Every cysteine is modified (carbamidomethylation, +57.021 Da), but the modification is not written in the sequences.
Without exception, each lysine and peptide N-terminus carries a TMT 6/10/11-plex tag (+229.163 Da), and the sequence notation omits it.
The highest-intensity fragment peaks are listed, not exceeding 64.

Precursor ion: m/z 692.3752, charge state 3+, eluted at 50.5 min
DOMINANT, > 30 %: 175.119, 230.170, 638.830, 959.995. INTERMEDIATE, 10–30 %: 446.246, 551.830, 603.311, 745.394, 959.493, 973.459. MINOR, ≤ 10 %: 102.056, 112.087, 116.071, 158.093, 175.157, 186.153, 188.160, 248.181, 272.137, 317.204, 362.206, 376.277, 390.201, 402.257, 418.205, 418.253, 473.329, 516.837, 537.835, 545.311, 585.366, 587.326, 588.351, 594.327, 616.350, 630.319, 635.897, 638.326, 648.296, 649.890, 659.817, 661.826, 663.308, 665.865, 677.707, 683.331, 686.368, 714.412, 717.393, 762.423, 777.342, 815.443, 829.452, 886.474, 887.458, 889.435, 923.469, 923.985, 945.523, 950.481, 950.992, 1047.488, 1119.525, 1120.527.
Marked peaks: 175.12 [y1] | 418.21 [y3] | 648.30 [y5] | 777.34 [y6] | 973.46 [y8] | 665.87 [y9^2+] | 815.44 [y12^2+] | 317.20 [b1] | 446.25 [b2] | 545.31 [b3] | 616.35 [b4] | 745.39 [b5] | 551.83 [b6^2+] | 649.89 [b8^2+] | 714.41 [b9^2+] | 829.45 [b11^2+] | 886.47 [b12^2+] | 950.99 [b13^2+] | 158.09 [y1-NH3] | 418.25 [a2] | 686.37 [prec-H2O^3+] | 102.06 [imm E] | 112.09 [imm R-NH3] | 230.17 [tag ion]
Leading candidate: SEVAEKPVETENER, probability 99%
Mods: only the fixed ones; Molecular formula: C82[13C]8H149N21[15N]2O32; Cleavages seen: 11 of 13; Protein match: Inter-alpha-trypsin inhibitor heavy chain 4 (ITIH4, A0ABI7XZM6); Precursor neutral mass: 2074.104 Da; Residues whose order the peaks leave open: P7-V8, T10-E11

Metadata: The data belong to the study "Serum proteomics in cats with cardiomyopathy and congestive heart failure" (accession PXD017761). Taxon: Felis catus. The sample: material: serum. The protein sample was treated with trypsin for digestion. Instrument = Q Exactive.